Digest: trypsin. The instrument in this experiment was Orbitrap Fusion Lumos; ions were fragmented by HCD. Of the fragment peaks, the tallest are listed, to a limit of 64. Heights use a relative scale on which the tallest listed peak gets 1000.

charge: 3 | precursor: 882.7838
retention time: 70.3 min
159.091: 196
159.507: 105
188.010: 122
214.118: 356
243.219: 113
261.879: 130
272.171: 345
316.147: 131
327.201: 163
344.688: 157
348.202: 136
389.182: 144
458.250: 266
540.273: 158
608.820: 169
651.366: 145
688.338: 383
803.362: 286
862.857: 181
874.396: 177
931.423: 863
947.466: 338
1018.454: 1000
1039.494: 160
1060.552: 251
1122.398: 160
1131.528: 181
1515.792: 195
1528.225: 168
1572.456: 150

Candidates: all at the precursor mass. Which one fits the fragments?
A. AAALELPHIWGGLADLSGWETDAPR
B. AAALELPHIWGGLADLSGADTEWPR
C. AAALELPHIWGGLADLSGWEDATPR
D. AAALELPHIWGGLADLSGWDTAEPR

B, which is AAALELPHIWGGLADLSGADTEWPR.

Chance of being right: 0.99
Fragment annotation: 1018.45 is y9 | 931.42 is y8 | 688.34 is y5 | 214.12 is b3 | 272.17 is y2 | 803.36 is y6 | 458.25 is y3 | 159.09 is imm. W | 1515.79 is b15 | 1131.53 is y10 | 874.40 is y7 | 608.82 is b12++ | 327.20 is b4 | 1039.49 is y19++ | 348.20 is int(LPH) | 316.15 is int(DLS)